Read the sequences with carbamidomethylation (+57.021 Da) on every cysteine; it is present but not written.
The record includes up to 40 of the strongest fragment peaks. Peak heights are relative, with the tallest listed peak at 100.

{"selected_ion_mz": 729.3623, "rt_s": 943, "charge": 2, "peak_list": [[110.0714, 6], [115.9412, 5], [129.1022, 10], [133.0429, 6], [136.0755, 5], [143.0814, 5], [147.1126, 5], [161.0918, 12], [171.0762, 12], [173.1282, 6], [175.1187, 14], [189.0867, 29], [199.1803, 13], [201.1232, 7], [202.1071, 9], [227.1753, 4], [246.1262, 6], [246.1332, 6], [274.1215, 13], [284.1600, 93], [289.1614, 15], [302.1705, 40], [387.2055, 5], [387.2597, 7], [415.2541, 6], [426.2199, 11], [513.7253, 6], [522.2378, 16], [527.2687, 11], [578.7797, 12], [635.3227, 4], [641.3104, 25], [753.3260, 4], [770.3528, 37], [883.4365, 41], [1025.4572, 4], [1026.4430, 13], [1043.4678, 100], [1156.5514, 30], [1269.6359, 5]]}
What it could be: {"TSLICLENTHNR": 0.99}
PTMs: only the fixed ones; Molecular formula: C59H100N20O21S; Calculated monoisotopic mass: 1456.7093 Da; Backbone bonds with an ion: 10 of 11; Stretches of unproven order: T1-S2
Ions assigned: 110.0714 (immonium H), 133.0429 (immonium C(cam)), 161.0918 (a2+), 171.0762 (b2-H2O+), 173.1282 (int. SL-CO), 175.1187 (y1+), 189.0867 (b2+), 199.1803 (int. LI-CO), 201.1232 (int. SL), 227.1753 (int. LI), 246.1262 (int. IC-CO), 274.1215 (int. IC), 284.1600 (b3-H2O+), 289.1614 (y2+), 302.1705 (b3+), 387.2055 (int. LIC), 387.2597 (a4+), 415.2541 (b4+), 426.2199 (y3+), 513.7253 (y8-NH3++), 522.2378 (y8++), 527.2687 (y4+), 578.7797 (y9++), 635.3227 (y10++), 641.3104 (y5+), 753.3260 (y6-NH3+), 770.3528 (y6+), 883.4365 (y7+), 1025.4572 (y8-H2O+), 1026.4430 (y8-NH3+), 1043.4678 (y8+), 1156.5514 (y9+), 1269.6359 (y10+)

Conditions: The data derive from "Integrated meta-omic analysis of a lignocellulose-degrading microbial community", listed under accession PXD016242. Conditions of this sample: organism: SEM1b microbial consortium (Ruminiclostridium thermocellum, Coprothermobacter proteolyticus, Methanothermobacter thermautotrophicus and others); material: cells from culture; medium: spruce cellulose medium; time: 13 h. The proteins were cleaved with trypsin. The fragmentation method was HCD, and the measurements were made on Q Exactive.